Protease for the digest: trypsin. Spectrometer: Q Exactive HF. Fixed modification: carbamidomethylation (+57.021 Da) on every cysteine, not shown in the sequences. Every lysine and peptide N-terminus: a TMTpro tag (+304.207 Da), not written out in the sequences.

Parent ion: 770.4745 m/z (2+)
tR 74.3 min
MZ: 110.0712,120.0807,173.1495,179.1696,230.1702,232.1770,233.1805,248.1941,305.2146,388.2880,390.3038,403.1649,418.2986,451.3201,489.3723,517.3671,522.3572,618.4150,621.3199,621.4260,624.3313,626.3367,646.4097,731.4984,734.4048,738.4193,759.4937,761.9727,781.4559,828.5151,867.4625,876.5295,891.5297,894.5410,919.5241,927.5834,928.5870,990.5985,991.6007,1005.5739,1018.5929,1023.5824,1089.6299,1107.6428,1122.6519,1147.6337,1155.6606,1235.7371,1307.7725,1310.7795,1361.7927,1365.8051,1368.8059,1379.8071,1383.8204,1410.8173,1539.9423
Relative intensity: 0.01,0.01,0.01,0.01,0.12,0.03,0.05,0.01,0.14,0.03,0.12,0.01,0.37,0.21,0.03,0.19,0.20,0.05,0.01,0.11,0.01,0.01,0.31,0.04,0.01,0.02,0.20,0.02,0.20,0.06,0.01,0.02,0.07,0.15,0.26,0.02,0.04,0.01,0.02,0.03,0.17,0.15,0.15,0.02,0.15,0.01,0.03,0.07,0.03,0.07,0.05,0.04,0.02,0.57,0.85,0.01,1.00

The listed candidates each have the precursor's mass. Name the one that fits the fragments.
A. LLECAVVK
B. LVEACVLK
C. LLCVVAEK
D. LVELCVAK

Final answer: D, LVELCVAK.

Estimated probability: 0.99
Fragment matches: 305.2146 (tag ion) | 390.3038 (a1) | 403.1649 (int(ELC)) | 418.2986 (b1) | 451.3201 (y1) | 489.3723 (a2) | 517.3671 (b2) | 522.3572 (y2) | 618.4150 (a3) | 621.4260 (y3) | 646.4097 (b3) | 731.4984 (a4) | 759.4937 (b4) | 781.4559 (y4) | 891.5297 (a5) | 894.5410 (y5) | 919.5241 (b5) | 990.5985 (a6) | 1005.5739 (y6-H2O) | 1018.5929 (b6) | 1023.5824 (y6) | 1089.6299 (b7) | 1122.6519 (y7) | 1539.9423 (p)